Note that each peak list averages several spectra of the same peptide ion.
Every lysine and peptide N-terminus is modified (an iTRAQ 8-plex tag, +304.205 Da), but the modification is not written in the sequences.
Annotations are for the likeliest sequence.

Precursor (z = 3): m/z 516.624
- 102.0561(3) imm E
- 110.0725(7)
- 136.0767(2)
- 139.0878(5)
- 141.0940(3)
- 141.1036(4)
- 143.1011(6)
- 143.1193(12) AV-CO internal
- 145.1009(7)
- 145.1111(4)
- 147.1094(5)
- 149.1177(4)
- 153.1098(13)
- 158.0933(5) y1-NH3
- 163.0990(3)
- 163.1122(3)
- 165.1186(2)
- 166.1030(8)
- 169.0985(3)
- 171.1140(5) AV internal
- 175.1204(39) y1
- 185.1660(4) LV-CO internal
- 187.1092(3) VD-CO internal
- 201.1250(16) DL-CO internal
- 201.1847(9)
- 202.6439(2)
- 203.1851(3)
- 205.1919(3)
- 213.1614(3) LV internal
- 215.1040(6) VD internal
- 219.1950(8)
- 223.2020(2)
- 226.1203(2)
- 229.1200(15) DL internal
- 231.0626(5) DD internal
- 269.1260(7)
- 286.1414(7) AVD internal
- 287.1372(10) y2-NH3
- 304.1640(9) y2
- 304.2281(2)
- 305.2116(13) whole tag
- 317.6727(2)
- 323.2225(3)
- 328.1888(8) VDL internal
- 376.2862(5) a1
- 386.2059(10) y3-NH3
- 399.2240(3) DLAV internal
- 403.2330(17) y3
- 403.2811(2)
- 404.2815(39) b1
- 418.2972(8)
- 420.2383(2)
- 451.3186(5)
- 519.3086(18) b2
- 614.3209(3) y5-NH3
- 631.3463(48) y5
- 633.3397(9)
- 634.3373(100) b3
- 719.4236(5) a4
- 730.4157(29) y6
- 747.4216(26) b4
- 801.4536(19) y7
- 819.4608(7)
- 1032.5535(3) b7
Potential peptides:
1. VDDLAVDLVER | 0.99
Modified residues: only the fixed ones
Formula: C60[13C]7H114N17[15N]O23
Monoisotopic mass: 1546.8509 Da
Explained intensity: 76%
Protein match: Formate acetyltransferase 1 (pflB, P09373)
Position in protein: 574-584
Order not shown by the fragments: none

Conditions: Sample species: Escherichia coli. Fragmentation method: HCD.